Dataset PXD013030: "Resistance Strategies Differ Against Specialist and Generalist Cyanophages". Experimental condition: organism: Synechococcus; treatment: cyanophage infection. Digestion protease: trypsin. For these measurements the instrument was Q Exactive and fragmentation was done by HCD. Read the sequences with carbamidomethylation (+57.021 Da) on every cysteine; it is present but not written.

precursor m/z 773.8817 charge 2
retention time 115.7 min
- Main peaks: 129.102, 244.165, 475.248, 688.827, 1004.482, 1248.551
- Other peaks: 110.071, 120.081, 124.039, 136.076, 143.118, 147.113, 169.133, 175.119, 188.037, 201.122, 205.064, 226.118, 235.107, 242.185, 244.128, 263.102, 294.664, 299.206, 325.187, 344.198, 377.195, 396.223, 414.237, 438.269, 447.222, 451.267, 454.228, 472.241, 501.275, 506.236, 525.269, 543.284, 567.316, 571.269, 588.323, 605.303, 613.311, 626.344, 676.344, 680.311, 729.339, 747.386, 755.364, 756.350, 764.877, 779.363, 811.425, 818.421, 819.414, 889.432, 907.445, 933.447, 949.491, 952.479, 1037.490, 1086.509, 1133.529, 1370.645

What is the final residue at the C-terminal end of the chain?
Arginine (R).

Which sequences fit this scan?
GLKN(deam)EADAAAVEAMR, 99%

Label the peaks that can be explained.
a2 143.118 | y1 175.119 | int LK 242.185 | int KN(deam) 244.128 | b3 299.206 | y3 377.195 | b4-H2O 396.223 | b4 414.237 | y4 506.236 | b5-H2O 525.269 | b5 543.284 | y5 605.303 | y6 676.344 | y13-NH3++ 680.311 | y13++ 688.827 | b7 729.339 | y7 747.386 | parent-H2O++ 764.877 | y8 818.421 | y9 933.447 | y10 1004.482 | y11 1133.529 | y12 1248.551

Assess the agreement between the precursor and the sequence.
Error in ppm: +2.0 (calculated m/z 773.8801).

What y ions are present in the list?
y1, y3, y4, y5, y6, y7, y8, y9, y10, y11, y12 and y13.

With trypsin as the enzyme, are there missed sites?
The missed-cleavage count is 1, with no cut after K3.